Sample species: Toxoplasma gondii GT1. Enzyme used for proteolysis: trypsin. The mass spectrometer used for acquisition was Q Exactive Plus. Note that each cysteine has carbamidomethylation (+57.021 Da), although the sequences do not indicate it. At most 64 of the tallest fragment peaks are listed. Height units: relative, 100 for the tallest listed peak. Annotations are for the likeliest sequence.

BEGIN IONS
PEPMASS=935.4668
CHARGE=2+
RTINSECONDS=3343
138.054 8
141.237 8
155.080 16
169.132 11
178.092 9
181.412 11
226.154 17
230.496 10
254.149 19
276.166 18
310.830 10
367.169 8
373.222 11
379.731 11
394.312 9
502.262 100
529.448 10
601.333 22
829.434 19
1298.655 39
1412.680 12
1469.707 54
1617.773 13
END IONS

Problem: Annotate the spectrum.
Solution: y4+ at 502.26 | y13+ at 1469.71 | y10+ at 1298.66 | y5+ at 601.33 | b3+ at 254.15 | y7+ at 829.43 | y2+ at 276.17 | a3+ at 226.15 | b2+ at 155.08 | y12+ at 1412.68

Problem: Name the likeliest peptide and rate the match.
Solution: GPVFGGGPWWEVVPETR - 99%

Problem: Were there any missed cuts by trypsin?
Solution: There are none.

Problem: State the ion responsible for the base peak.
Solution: m/z 502.262 is y4+: the last 4 residues (PETR), charge 1+.

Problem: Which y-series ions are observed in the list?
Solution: y2, y4, y5, y7, y10, y12 and y13.